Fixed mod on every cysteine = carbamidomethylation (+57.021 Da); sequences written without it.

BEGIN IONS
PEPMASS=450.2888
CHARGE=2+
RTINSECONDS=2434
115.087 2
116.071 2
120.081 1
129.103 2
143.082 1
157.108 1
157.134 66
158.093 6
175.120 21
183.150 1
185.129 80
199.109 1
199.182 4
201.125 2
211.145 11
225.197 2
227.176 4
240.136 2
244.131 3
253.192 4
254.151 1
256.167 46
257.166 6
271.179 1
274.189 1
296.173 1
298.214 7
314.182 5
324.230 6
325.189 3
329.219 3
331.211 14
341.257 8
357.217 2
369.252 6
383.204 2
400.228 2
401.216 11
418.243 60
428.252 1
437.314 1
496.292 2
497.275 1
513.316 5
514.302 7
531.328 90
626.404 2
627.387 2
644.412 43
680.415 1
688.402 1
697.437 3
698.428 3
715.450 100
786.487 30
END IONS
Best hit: LAALLSGVR
Match confidence: 99%
PTMs: none
Calculated mass: 898.5600 Da
Protein match: Tyrosine 3-monooxygenase (TH, P07101)
Location: 172-180
Protein's organism: Homo sapiens
Peak annotations: [(175.120, "y1"), (274.189, "y2"), (331.211, "y3"), (418.243, "y4"), (531.328, "y5"), (644.412, "y6"), (715.450, "y7"), (786.487, "y8"), (185.129, "b2"), (256.167, "b3"), (369.252, "b4"), (157.108, "y1-H2O"), (158.093, "y1-NH3"), (314.182, "y3-NH3"), (400.228, "y4-H2O"), (401.216, "y4-NH3"), (513.316, "y5-H2O"), (514.302, "y5-NH3"), (626.404, "y6-H2O"), (627.387, "y6-NH3"), (697.437, "y7-H2O"), (698.428, "y7-NH3"), (157.134, "a2"), (341.257, "a4"), (115.087, "int AA-CO"), (143.082, "int AA"), (199.182, "int LL-CO"), (201.125, "int LS"), (227.176, "int LL"), (244.131, "int SGV"), (298.214, "int ALL"), (357.217, "int LSGV")]

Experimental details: The biological material was derived from Homo sapiens. Fragmentation = HCD.